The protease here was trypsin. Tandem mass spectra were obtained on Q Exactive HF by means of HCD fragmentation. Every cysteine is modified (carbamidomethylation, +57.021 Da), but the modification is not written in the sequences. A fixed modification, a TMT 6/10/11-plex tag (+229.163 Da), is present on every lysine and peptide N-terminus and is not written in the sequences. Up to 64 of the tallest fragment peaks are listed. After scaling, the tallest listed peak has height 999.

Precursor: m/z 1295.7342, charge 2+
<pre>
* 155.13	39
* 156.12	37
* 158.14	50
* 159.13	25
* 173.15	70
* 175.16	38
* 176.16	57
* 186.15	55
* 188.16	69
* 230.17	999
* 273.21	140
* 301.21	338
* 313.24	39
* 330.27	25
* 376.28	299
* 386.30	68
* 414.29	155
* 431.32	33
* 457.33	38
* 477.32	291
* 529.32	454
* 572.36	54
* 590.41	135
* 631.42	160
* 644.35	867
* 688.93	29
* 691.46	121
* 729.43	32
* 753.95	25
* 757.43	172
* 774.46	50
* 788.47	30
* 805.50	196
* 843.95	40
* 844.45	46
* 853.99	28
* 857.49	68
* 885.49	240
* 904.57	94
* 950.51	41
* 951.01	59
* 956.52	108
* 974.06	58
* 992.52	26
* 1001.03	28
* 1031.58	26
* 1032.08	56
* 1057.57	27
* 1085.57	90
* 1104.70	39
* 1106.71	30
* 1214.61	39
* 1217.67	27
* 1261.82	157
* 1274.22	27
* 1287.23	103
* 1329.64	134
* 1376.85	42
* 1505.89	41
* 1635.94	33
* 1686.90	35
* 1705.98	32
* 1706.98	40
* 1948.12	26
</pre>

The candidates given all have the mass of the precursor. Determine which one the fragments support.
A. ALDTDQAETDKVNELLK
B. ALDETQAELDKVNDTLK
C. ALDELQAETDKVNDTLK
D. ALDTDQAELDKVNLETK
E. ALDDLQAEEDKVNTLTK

Option E: ALDDLQAEEDKVNTLTK. Count of matched b and y ions: 5 for A, 7 for B, 7 for C, 7 for D and 28 for E.

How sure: near certain, 99%
Matched peaks:
- 376.28: y1
- 477.32: y2
- 590.41: y3
- 691.46: y4
- 805.50: y5
- 904.57: y6
- 1261.82: y7
- 1376.85: y8
- 688.93: y8^2
- 1505.89: y9
- 1705.98: y11
- 974.06: y13^2
- 1031.58: y14^2
- 301.21: b1
- 414.29: b2
- 529.32: b3
- 644.35: b4
- 757.43: b5
- 885.49: b6
- 956.52: b7
- 1085.57: b8
- 1214.61: b9
- 1329.64: b10
- 1686.90: b11
- 843.95: b11^2
- 950.51: b13^2
- 1001.03: b14^2
- 1057.57: b15^2
- 788.47: y5-NH3
- 992.52: b14-NH3^2
- 273.21: a1
- 386.30: a2
- 729.43: a5
- 857.49: a6
- 1287.23: parent-NH3^2
- 457.33: internal-KV
- 572.36: internal-DKV
- 230.17: intact tag
- 844.45: b11^2 M+1
- 951.01: b13^2 M+1
- 1032.08: y14^2 M+1
- 1706.98: y11 M+1